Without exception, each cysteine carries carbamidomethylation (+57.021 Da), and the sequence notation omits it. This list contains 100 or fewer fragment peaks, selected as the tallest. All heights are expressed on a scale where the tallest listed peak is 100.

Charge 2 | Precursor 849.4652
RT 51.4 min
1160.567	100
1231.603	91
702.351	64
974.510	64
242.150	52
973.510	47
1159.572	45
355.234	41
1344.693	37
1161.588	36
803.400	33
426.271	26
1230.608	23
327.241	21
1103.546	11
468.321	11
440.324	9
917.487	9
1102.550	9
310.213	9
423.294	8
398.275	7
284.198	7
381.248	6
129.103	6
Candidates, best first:
1) AGILLAGEGLTPSSQGAR | 90%
Chemical formula: C72H124N22O25
Matched intensity: 48%
Ions assigned: 242.15 (b(3)), 284.20 (internal GIL), 327.24 (a(4)), 355.23 (b(4)), 440.32 (a(5)), 468.32 (b(5)), 702.35 (y(7)), 803.40 (y(8)), 973.51 (y(10)), 1102.55 (y(11)), 1103.55 (y(11) iso1), 1159.57 (y(12)), 1230.61 (y(13))

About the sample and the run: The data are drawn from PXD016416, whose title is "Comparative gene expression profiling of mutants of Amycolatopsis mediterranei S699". The analysed material came from Amycolatopsis mediterranei S699. The sample: material: cells. Peptides were produced with trypsin as the protease. Acquisition was done on Q Exactive.